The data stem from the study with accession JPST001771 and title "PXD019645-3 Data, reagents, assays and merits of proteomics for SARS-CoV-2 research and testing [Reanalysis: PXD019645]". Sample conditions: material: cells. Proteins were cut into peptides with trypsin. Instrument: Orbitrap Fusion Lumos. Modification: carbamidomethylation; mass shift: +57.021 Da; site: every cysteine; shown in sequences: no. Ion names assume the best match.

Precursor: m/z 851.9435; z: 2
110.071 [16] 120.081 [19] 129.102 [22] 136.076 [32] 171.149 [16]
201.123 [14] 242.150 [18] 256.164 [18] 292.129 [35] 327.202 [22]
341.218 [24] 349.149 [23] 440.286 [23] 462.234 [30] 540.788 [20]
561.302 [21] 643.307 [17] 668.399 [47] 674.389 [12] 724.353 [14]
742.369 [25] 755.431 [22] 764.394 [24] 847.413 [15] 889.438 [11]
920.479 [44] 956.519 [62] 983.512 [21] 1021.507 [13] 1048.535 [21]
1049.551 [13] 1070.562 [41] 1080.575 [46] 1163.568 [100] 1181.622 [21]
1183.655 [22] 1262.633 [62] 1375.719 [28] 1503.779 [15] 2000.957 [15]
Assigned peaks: 129.102 -> y1-H2O; 136.076 -> immonium Y; 201.123 -> a2; 674.389 -> y5; 956.519 -> y8; 1070.562 -> y9; 1183.655 -> y10
Top hit: DLYQLNPNAEWVIK, probability 0.90
Modifications: none; Elemental formula: C79H119N19O23; Precursor mass error: -0.1 ppm; Explained intensity: 19%; Backbone bonds with an ion: 4 of 13; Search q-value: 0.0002; Observed mass: 1701.872 Da